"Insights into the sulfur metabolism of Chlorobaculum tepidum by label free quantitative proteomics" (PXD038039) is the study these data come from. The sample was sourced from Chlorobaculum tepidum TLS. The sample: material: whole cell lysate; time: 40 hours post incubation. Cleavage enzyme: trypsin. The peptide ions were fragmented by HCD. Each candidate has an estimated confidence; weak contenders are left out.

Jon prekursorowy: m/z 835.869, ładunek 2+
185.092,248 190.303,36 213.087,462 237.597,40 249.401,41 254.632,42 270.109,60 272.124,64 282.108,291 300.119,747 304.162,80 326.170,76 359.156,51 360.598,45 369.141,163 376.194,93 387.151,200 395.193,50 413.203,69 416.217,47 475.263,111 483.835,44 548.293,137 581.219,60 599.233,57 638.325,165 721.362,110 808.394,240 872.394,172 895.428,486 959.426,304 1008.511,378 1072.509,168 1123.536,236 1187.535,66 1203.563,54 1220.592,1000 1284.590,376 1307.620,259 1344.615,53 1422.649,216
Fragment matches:
m/z 376.19: y3
m/z 475.26: y4
m/z 638.33: y5
m/z 872.39: y7
m/z 959.43: y8
m/z 1072.51: y9
m/z 1187.54: y10
m/z 1284.59: y11
m/z 185.09: b2
m/z 300.12: b3
m/z 387.15: b4
m/z 599.23: b6
m/z 721.36: y6-CH4SO
m/z 808.39: y7-CH4SO
m/z 895.43: y8-CH4SO
m/z 1008.51: y9-CH4SO
m/z 1123.54: y10-CH4SO
m/z 1220.59: y11-CH4SO
m/z 1307.62: y12-CH4SO
m/z 1422.65: y13-CH4SO
m/z 282.11: b3-H2O
m/z 369.14: b4-H2O
m/z 581.22: b6-H2O
m/z 272.12: a3
m/z 359.16: a4
m/z 213.09: int. PD
m/z 326.17: int. PDL
m/z 413.20: int. SPDL
Leading candidate: SPDSPDLSSM(ox)YVNSR
Confidence: high, 99%
Modifications: oxidation on M10
Elemental formula: C68H107N19O28S
Theoretical neutral mass: 1669.7254 Da
Explained intensity: 90%
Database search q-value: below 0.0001
Precursor neutral mass: 1669.723 Da
Order not shown by the fragments: S1-P2, S9-M10, N13-R15